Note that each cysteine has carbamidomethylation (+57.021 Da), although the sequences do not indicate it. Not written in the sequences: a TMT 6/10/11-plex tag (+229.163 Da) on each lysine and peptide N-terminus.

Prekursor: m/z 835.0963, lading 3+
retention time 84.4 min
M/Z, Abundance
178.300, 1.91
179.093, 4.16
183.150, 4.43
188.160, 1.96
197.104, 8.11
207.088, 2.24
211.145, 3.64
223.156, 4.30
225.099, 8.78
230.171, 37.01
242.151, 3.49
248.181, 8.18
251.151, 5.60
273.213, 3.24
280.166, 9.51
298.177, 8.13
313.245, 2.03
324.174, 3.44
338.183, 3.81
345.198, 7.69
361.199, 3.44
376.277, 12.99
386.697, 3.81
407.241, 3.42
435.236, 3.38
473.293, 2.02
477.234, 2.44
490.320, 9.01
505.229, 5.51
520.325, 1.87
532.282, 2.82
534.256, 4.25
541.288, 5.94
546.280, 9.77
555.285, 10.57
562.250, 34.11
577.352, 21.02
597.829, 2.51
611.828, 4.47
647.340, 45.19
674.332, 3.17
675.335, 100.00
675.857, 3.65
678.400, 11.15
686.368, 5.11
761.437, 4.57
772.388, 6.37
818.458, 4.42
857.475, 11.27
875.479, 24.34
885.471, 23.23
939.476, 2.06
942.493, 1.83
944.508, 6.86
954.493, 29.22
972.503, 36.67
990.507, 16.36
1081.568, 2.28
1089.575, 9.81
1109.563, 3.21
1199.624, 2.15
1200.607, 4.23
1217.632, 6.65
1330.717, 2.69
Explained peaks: {"376.277": "y1", "490.320": "y2", "577.352": "y3", "678.400": "y4", "939.476": "y7", "345.198": "b1", "505.229": "b2", "562.250": "b3", "675.335": "b4", "772.388": "b5", "885.471": "b6", "972.503": "b7", "1109.563": "b8", "555.285": "b8++", "611.828": "b9++", "675.857": "b10++", "473.293": "y2-NH3", "761.437": "y5-CH4SO", "818.458": "y6-CH4SO", "875.479": "y7-CH4SO", "990.507": "y8-CH4SO", "1089.575": "y9-CH4SO", "1217.632": "y10-CH4SO", "1330.717": "y11-CH4SO", "954.493": "b7-H2O", "546.280": "b8-H2O++", "477.234": "a2", "534.256": "a3", "647.340": "a4", "857.475": "a6", "944.508": "a7", "1081.568": "a8", "183.150": "internal-IP-CO", "197.104": "internal-SH-CO", "207.088": "internal-SH-H2O", "211.145": "internal-IP", "223.156": "internal-HL-CO", "225.099": "internal-SH", "242.151": "internal-LQ", "251.151": "internal-HL", "280.166": "internal-PLS-H2O", "298.177": "internal-PLS", "338.183": "internal-LSH", "435.236": "internal-PLSH", "230.171": "cleaved tag"}
Suggested sequence: DCGIPLSHLQVDGGM(ox)TSNK, 99%
PTMs: oxidation on M15; Monoisotopic mass: 2502.2612 Da; Matched intensity: 90%; Backbone bonds with an ion: 15 of 18; From protein: Glycerol kinase (Gk, Q64516); Species: Mus musculus; Measured neutral mass: 2502.267 Da; Order taken from the database: V11-D12, G13-M15

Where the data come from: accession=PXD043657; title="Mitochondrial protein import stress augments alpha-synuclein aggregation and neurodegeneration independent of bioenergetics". Organism of origin: Mus musculus. Proteins were cut into peptides with trypsin. Mass spectrometer: Orbitrap Fusion Lumos.